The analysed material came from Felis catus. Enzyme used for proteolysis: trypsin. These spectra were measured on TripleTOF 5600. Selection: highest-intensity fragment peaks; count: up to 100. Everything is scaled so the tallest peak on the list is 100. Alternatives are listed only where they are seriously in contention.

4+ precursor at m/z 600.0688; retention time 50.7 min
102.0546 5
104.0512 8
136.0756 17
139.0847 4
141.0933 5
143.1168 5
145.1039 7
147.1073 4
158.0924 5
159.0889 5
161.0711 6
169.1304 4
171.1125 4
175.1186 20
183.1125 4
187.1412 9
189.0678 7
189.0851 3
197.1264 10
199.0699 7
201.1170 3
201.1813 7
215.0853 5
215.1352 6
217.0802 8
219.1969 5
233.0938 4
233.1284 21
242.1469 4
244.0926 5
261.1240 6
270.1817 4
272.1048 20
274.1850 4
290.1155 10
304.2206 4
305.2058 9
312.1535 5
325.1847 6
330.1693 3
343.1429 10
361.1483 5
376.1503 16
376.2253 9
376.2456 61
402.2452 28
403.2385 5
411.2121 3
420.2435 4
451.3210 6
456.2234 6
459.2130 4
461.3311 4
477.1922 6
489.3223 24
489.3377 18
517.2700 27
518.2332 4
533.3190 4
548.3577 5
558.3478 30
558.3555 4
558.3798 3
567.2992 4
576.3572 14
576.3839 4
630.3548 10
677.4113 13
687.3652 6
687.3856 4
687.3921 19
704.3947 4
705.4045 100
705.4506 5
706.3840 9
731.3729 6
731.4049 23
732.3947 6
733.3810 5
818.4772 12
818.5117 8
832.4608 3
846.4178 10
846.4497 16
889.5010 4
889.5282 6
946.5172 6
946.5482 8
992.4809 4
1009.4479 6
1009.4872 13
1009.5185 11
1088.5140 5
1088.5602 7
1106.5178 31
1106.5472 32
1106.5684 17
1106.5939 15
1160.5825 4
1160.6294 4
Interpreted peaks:
ion	m/z
imm(E)	102.0546
imm(M)	104.0512
imm(Y)	136.0756
y(1)-NH3	158.0924
y(1)	175.1186
int. GM	189.0678
int. SE-CO	189.0851
int. SE-H2O	199.0699
int. MT-H2O	215.0853
int. SE	217.0802
int. MT	233.0938
int. PY-CO	233.1284
int. IAG	242.1469
int. DQ	244.0926
int. PY	261.1240
int. GMT-H2O	272.1048
y(2)	274.1850
int. GMT	290.1155
int. PYD	376.1503
b(1)	376.2456
y(3)	402.2452
a(2)	461.3311
int. PYDT	477.1922
b(2)	489.3377
y(4)	517.2700
b(3)-H2O	558.3555
b(3)	576.3572
y(5)	630.3548
a(4)	677.4113
b(4)-H2O	687.3921
b(4)	705.4045
y(6)	731.4049
b(5)	818.4772
y(7)	846.4178
b(6)	889.5282
b(7)	946.5482
y(8)-NH3	992.4809
y(8)	1009.4872
y(9)	1106.5472
b(9)-H2O	1160.6294
Best match: [iTRAQ8plex]-ALSEIAGMTLPYDTLDQVR (firm)
Modified residues: an iTRAQ 8-plex tag on the N-terminus; Theoretical neutral mass: 2396.2564 Da; Precursor mass error: -4.3 ppm; Share of listed intensity explained: 58%; Backbone bonds with an ion: 16 of 18; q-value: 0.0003; Source protein: NADH-ubiquinone oxidoreductase 75 kDa subunit, mitochondrial (NDUFS1, A0ABI7ZB33); Protein positions: 589-607; Species: Felis catus